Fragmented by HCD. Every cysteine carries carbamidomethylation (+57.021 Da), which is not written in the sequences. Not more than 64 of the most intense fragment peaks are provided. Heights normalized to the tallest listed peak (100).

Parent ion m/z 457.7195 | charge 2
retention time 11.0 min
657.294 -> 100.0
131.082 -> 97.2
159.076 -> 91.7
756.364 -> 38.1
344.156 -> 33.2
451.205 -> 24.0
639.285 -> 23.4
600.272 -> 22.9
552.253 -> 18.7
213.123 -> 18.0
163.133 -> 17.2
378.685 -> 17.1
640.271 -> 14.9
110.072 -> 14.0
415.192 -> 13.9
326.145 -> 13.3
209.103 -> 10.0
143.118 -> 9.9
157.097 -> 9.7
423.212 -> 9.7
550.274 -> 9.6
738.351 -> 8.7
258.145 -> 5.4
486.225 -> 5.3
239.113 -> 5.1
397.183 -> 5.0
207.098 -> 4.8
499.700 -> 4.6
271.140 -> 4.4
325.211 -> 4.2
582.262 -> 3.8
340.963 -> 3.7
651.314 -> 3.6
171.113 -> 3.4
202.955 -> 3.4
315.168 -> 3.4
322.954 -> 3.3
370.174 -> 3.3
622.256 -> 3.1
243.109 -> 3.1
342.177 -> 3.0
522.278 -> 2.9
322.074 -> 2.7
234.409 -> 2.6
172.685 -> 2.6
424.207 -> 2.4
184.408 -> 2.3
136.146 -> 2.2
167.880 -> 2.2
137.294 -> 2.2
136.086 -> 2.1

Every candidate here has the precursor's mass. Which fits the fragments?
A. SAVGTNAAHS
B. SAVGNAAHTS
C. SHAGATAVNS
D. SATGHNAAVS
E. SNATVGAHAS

B - SAVGNAAHTS. b and y ions matched: 8 for A, 11 for B, 0 for C, 4 for D and 2 for E.

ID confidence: 0.99
Peaks accounted for: 207.098 [y2], 344.156 [y3], 415.192 [y4], 486.225 [y5], 600.272 [y6], 657.294 [y7], 756.364 [y8], 378.685 [y8++], 159.076 [b2], 258.145 [b3], 315.168 [b4], 326.145 [y3-H2O], 397.183 [y4-H2O], 582.262 [y6-H2O], 639.285 [y7-H2O], 640.271 [y7-NH3], 738.351 [y8-H2O], 370.174 [y8-NH3++], 131.082 [a2], 143.118 [internal AV-CO], 157.097 [internal VG], 171.113 [internal AV], 209.103 [internal AH], 239.113 [internal HT], 243.109 [internal GNA], 271.140 [internal VGN], 342.177 [internal AVGN], 110.072 [immonium H]